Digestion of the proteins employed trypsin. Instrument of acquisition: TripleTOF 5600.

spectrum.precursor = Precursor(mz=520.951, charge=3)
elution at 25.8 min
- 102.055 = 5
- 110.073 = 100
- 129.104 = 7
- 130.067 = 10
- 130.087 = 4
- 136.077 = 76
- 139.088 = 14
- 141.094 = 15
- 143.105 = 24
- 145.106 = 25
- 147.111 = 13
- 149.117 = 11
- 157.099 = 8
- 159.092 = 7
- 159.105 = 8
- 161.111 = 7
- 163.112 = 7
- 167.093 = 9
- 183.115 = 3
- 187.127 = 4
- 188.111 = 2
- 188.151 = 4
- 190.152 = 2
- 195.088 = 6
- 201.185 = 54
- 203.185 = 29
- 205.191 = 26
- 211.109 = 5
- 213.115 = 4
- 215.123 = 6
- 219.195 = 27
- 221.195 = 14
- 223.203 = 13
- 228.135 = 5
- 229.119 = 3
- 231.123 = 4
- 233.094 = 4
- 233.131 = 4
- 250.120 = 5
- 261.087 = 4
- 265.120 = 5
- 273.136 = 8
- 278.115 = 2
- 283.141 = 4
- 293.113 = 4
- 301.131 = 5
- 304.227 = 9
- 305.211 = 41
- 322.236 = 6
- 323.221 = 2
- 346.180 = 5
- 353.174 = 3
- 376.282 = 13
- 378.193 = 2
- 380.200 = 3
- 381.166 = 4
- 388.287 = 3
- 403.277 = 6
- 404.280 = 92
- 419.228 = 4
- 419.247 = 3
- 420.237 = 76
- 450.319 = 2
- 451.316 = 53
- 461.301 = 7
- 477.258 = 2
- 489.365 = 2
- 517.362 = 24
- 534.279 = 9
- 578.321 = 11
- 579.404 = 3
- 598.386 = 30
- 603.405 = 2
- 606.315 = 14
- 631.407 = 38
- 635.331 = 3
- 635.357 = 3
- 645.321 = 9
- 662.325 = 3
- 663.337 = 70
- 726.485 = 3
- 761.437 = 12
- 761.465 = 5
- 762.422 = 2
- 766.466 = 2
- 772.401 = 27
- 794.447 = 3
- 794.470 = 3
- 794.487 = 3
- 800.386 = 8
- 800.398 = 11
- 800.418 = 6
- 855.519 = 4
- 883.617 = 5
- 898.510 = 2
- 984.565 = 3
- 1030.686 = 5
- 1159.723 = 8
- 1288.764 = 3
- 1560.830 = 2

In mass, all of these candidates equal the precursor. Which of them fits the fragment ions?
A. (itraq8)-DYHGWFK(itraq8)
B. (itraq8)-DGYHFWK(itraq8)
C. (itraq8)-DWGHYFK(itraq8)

Option: C; peptide: (itraq8)-DWGHYFK(itraq8).

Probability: 99%
Fragment annotation: y1 at 451.316; y2 at 598.386; y3 at 761.437; y4 at 898.510; b1 at 420.237; b2 at 606.315; b3 at 663.337; b4 at 800.398; b3-H2O at 645.321; a2 at 578.321; a3 at 635.331; a4 at 772.401; prec at 1560.830; int(WGH) at 381.166; Imm-H at 110.073; Imm-Y at 136.077; Imm-W at 159.092; intact tag at 305.211